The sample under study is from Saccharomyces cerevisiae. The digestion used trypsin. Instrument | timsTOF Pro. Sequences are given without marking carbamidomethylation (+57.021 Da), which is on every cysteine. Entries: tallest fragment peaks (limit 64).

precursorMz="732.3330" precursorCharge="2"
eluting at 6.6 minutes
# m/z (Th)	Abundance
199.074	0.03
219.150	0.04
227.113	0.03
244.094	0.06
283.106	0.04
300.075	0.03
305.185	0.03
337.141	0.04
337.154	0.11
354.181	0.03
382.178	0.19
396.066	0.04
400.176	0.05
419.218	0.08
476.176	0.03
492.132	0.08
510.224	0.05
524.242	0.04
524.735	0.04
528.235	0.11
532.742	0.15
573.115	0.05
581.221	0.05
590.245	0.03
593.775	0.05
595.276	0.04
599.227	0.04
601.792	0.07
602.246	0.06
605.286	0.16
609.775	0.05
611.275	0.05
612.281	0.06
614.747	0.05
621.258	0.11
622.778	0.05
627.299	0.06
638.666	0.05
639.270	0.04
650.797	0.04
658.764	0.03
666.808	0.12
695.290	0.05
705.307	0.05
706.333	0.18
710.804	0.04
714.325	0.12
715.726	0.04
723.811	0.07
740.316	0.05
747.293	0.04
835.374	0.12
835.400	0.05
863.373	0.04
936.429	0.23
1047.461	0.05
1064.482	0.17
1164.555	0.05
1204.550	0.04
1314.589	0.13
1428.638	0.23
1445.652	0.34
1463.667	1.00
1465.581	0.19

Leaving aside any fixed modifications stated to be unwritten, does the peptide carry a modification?
No modification to report.

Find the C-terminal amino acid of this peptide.
The residue is lysine (K).

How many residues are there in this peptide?
The peptide is 14 residues long.

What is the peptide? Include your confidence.
ENGVQTETGENSAK
Certainty: high
Competing matches: none close

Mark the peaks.
* 244.094 = b2
* 283.106 = b3-H2O
* 305.185 = y3
* 382.178 = b4-H2O
* 400.176 = b4
* 419.218 = y4
* 510.224 = b5-H2O
* 524.242 = y10-NH3 2+
* 528.235 = b5
* 532.742 = y10 2+
* 601.792 = y12-H2O 2+
* 605.286 = y6
* 611.275 = b6-H2O
* 706.333 = y7
* 723.811 = p-NH3 2+
* 740.316 = b7-H2O
* 835.374 = y8
* 936.429 = y9
* 1047.461 = y10-NH3
* 1064.482 = y10

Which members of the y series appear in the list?
y3, y4, y6, y7, y8, y9 and y10.

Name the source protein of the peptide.
RNA-binding protein PIN4 (PIN4, P34217), residues 45 to 58.

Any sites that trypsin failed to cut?
None present.